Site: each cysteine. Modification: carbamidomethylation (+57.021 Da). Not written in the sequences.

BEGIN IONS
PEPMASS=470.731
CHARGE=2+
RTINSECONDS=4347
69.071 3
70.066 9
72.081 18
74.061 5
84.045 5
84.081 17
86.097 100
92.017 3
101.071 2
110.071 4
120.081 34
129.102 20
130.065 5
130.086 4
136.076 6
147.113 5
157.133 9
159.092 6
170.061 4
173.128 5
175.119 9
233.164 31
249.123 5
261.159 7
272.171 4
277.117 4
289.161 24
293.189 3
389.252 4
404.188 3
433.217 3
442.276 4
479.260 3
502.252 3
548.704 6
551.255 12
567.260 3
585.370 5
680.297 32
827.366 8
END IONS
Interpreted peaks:
- 84.05: immonium E-H2O
- 86.10: immonium L/I
- 120.08: immonium F
- 175.12: y_1
- 233.16: a_2
- 249.12: internal FE-CO
- 261.16: b_2
- 277.12: internal FE
- 289.16: y_2
- 404.19: y_3
- 551.26: y_4
- 680.30: y_5
- 827.37: y_6
Interpretation: IFEFDNR [0.99]
Elemental formula: C43H61N11O13 | Intensity explained: 63% | Bond coverage: 6 of 6 | Measured neutral mass: 939.447 Da | Order not shown by the fragments: none

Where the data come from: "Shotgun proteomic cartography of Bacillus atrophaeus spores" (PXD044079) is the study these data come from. Sample origin: Bacillus atrophaeus ATCC 9372. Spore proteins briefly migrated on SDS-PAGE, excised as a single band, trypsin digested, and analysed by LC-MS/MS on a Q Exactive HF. Sample conditions: strain: ATCC 9372; material: spores; extract: SDS-PAGE single band, trypsin digest. Digestion enzyme: trypsin. Analysis was carried out on Q Exactive HF.